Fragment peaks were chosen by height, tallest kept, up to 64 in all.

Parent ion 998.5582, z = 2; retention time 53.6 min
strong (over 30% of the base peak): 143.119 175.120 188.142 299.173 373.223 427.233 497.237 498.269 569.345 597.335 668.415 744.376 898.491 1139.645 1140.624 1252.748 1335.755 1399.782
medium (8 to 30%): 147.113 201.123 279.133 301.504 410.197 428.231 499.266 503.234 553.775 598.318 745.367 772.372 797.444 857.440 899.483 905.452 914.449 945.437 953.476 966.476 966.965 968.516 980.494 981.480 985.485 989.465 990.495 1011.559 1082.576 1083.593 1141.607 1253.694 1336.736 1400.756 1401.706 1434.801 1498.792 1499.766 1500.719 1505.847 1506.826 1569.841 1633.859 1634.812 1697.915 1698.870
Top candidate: (cam)-LQQAVM(ox)LGALTEVPVPTR
Conf.: 75%
Observed mass: 1995.102 Da
Peak identities:
m/z 175.120: y1
m/z 373.223: y3
m/z 569.345: y5
m/z 668.415: y6
m/z 797.444: y7
m/z 898.491: y8
m/z 1139.645: y11
m/z 1252.748: y12
m/z 1399.782: y13
m/z 1569.841: y15
m/z 1697.915: y16
m/z 299.173: b2
m/z 427.233: b3
m/z 498.269: b4
m/z 597.335: b5
m/z 744.376: b6
m/z 857.440: b7
m/z 410.197: b3-NH3
m/z 1506.826: b14-H2O
m/z 143.119: a1

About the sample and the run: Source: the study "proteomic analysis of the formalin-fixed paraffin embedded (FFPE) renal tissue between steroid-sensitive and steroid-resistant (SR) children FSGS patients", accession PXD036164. The sample was prepared from Homo sapiens. The sample: material: kidney biopsy, formalin-fixed paraffin-embedded; clinical group: focal segmental glomerulosclerosis (children). Enzyme: trypsin. Recorded with HCD fragmentation (instrument: Q Exactive HF).